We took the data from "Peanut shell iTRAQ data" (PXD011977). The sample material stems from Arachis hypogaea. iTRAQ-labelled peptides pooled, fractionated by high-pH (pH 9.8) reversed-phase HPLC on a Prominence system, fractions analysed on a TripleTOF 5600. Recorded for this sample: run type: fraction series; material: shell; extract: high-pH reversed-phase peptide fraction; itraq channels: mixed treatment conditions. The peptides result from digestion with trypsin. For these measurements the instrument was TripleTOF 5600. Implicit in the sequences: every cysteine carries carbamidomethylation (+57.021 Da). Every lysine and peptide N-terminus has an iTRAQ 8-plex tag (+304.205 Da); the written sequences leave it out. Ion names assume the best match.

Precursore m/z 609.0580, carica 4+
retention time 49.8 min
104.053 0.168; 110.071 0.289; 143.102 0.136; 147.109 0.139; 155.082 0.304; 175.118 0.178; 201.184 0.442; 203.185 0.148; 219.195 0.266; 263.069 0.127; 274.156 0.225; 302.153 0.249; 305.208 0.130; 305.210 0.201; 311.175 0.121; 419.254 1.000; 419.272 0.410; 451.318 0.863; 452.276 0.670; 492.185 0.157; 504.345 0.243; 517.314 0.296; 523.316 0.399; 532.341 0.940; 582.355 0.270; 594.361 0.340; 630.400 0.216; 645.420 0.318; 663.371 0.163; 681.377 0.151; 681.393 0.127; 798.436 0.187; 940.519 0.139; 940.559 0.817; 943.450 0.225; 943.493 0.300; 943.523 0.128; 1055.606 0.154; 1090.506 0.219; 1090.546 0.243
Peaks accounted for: y1 = 451.318 | y2 = 582.355 | y4 = 798.436 | b1 = 452.276 | b2 = 523.316 | b3 = 594.361 | b4 = 681.393 | b6 = 943.493 | b7 = 1090.506 | b4-H2O = 663.371 | immonium M = 104.053 | cleaved tag = 305.210
Peptide call: FAASFDM(ox)PGFLMSEMK [0.65]; alternatively FAASFDMPGFLM(ox)SEMK [0.35]
Observed mass: 2432.203 Da